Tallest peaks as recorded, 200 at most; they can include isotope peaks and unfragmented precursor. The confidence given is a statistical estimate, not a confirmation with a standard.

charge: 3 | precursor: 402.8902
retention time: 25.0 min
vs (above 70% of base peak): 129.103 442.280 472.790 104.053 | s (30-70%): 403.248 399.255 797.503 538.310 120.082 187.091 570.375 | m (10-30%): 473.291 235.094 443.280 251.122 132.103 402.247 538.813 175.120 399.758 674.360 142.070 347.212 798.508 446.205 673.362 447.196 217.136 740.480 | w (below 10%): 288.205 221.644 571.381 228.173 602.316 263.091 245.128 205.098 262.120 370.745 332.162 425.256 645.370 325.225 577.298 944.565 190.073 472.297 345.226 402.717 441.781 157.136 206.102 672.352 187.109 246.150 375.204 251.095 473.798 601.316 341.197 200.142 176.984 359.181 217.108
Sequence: MMFGGIKPGLR
Confidence: 0.99
Modified residues: none
Chemical formula: C54H91N15O12S2
Calculated mass: 1205.6413 Da
Precursor mass error: +6.2 ppm
Cleavages seen: 9 of 10
Measured neutral mass: 1205.649 Da
Residues whose order the peaks leave open: G5-I6
Peaks accounted for: 104.053: imm. M, 120.082: imm. F, 175.120: y(1)+, 205.098: int. FG, 221.644: y(4)++, 235.094: a(2)+, 262.120: int. FGG, 263.091: b(2)+, 288.205: y(2)+, 345.226: y(3)+, 370.745: y(7)++, 375.204: int. FGGI, 399.255: y(8)++, 399.758: y(8)++ isotope, 425.256: y(4)-NH3+, 442.280: y(4)+, 443.280: y(4)+ isotope, 472.790: y(9)++, 473.291: y(9)++ isotope, 538.310: y(10)++, 538.813: y(10)++ isotope, 570.375: y(5)+, 571.381: y(5)+ isotope, 740.480: y(7)+, 797.503: y(8)+, 798.508: y(8)+ isotope, 944.565: y(9)+

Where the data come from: This sample is of Desulfofundulus sp. TPOSR origin. Experimental condition: strain: TPOSR (DSM 110707); genome: GCF_011393055.1; material: cells; treatment: methanol (20 mM) as electron donor; time: mid-exponential phase. Proteolysis: trypsin. Mass spectrometer: Orbitrap Exploris 480. Fragmentation method: HCD.